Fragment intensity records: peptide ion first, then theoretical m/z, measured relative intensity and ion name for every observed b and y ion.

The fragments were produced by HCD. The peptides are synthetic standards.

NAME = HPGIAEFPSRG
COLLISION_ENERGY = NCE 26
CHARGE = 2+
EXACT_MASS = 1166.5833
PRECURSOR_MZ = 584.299
235.119=709 b2, 292.140=10 b3, 405.224=40 b4, 416.225=70 y4, 476.262=20 b5,
515.769=999 y10++, 546.783=20 b10++, 563.294=150 y5, 605.304=30 b6, 692.336=100 y6,
752.373=30 b7, 763.373=180 y7, 876.457=80 y8, 933.479=869 y9, 1030.532=360 y10
$$$$

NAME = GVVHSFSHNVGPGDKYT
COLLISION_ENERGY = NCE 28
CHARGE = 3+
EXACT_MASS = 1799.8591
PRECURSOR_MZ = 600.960
120.066=119 y1, 157.097=119 b2, 256.166=48 b3, 283.129=190 y2, 340.666=48 y6++,
393.224=119 b4, 411.224=71 y3, 426.212=238 b8++, 480.257=48 b5, 483.233=999 b9++,
532.767=380 b10++, 544.262=48 y10++, 561.278=476 b11++, 638.315=48 b13++, 661.312=24 y12++,
680.325=214 y6, 695.829=262 b14++, 704.828=238 y13++, 714.357=95 b7, 737.346=500 y7,
759.876=166 b15++, 773.358=190 y14++, 822.892=48 y15++, 836.415=95 y8, 841.408=48 b16++,
851.416=48 b8, 950.458=48 y9, 965.459=48 b9, 1064.527=48 b10, 1121.549=48 b11
$$$$

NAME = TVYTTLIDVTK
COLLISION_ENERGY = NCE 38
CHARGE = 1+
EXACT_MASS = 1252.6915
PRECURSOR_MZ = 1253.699
147.113=180 y1, 201.123=999 b2, 248.160=519 y2, 347.229=250 y3, 364.187=539 b3,
462.256=390 y4, 465.234=240 b4, 575.340=250 y5, 679.366=120 b6, 688.424=110 y6
$$$$

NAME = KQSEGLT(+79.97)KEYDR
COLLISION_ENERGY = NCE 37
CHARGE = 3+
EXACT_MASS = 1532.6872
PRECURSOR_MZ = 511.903
175.119=430 y1, 257.161=50 b2, 290.146=70 y2, 344.193=20 b3, 355.677=60 y5++,
453.209=470 y3, 473.235=50 b4, 530.257=130 b5, 582.252=999 y4, 622.782=20 b10++,
639.274=10 y10++, 643.341=60 b6, 710.347=340 y5
$$$$

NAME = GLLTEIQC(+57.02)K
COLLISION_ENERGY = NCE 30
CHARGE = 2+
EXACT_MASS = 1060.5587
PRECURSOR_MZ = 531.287
147.113=70 y1, 171.113=330 b2, 284.197=150 b3, 307.143=270 y2, 385.245=70 b4,
389.692=30 y6++, 435.202=150 y3, 446.234=60 y7++, 514.287=30 b5, 548.286=350 y4,
677.329=430 y5, 778.376=999 y6, 891.460=350 y7
$$$$